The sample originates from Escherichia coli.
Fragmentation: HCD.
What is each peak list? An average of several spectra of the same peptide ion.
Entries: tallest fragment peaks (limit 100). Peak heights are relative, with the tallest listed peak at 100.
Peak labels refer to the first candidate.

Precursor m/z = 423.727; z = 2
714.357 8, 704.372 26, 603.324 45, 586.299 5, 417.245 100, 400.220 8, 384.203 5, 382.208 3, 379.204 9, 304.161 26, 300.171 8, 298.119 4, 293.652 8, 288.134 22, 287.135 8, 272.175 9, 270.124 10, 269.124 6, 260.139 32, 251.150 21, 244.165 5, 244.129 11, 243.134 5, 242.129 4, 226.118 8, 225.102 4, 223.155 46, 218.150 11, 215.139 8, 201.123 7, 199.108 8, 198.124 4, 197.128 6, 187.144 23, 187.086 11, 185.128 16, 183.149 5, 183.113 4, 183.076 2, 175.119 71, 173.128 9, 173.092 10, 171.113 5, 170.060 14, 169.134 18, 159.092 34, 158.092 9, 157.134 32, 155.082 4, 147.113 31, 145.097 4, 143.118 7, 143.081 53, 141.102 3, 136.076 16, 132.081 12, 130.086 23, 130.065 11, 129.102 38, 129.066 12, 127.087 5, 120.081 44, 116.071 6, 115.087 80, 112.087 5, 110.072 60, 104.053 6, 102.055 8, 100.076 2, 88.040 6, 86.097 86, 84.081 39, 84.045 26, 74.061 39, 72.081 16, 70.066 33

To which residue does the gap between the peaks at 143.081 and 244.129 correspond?
The spacing comes out at 101.048. That corresponds to threonine (T), residue mass 101.048.

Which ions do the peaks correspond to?
Imm-T at 74.061, Imm-E-H2O at 84.045, Imm-L/I at 86.097, Imm-E at 102.055, Imm-R-NH3 at 112.087, a2 at 115.087, b2 at 143.081, internal-AT-CO at 145.097, internal-AT-H2O at 155.082, y1-NH3 at 158.092, Imm-W at 159.092, internal-AT at 173.092, y1 at 175.119, internal-LE-CO at 215.139, b3-H2O at 226.118, internal-LE at 243.134, b3 at 244.129, internal-TW-CO at 260.139, internal-TW-H2O at 270.124, internal-WL-CO at 272.175, y2-NH3 at 287.135, internal-TW at 288.134, y4-NH3^2+ at 293.652, internal-WL at 300.171, y2 at 304.161, y6-H2O^2+ at 379.204, y3-NH3 at 400.220, y3 at 417.245, y4-NH3 at 586.299, y4 at 603.324, y5 at 704.372

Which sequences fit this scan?
AATWLER
Confidence: confident, 99%
Could also be: none found

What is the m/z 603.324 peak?
For m/z 603.324, the assignment is y4: the last 4 residues (WLER), charge 1+.

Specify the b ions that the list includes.
b2 and b3.